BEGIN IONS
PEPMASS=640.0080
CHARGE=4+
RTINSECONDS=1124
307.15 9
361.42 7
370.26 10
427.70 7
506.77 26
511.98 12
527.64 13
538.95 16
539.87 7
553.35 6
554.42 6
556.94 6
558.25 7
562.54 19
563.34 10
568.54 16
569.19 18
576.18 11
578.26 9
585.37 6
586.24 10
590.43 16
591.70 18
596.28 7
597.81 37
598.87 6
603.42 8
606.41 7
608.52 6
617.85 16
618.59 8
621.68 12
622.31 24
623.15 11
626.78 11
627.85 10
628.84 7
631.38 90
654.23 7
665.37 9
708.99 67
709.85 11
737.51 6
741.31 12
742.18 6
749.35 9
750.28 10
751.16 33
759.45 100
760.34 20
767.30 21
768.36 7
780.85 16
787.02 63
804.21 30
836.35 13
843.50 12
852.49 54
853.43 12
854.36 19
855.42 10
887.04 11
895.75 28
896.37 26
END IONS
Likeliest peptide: AQHDDSLSWTSC(cam)DHHESQEC(cam)K - 0.99
Modifications: carbamidomethylation on C12 and carbamidomethylation on C20
Elemental formula: C102H149N33O41S2
Theoretical neutral mass: 2556.0030 Da
Precursor error: -0.0 ppm
Matched intensity: 45%
Bond coverage: 8 of 20
Precursor neutral mass: 2556.003 Da
Order not shown by the fragments: A1-Q2, H3-S6, S11-C12, D13-E19, C20-K21
Explained peaks: {"307.15": "y2", "427.70": "b8^2", "585.37": "y9^2", "597.81": "y14^3", "654.23": "b6", "665.37": "y10^2 or b17^3", "708.99": "y11^2", "749.35": "b7-H2O", "750.28": "b7-NH3 or y12-H2O^2", "751.16": "b19^3", "759.45": "y12^2", "767.30": "b7", "768.36": "b7 isotope", "787.02": "y19^3", "836.35": "b8-H2O", "852.49": "y13^2", "854.36": "b8", "855.42": "b8 isotope", "895.75": "y14^2"}

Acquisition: Conditions of this sample: run type: standard; material: synthetic tryptic peptide pool. Mass spectrometer Orbitrap Fusion ETD, fragmentation CID. Low-resolution MS/MS; allow 0.5 m/z on fragment masses. These are synthetic peptides, not a digest.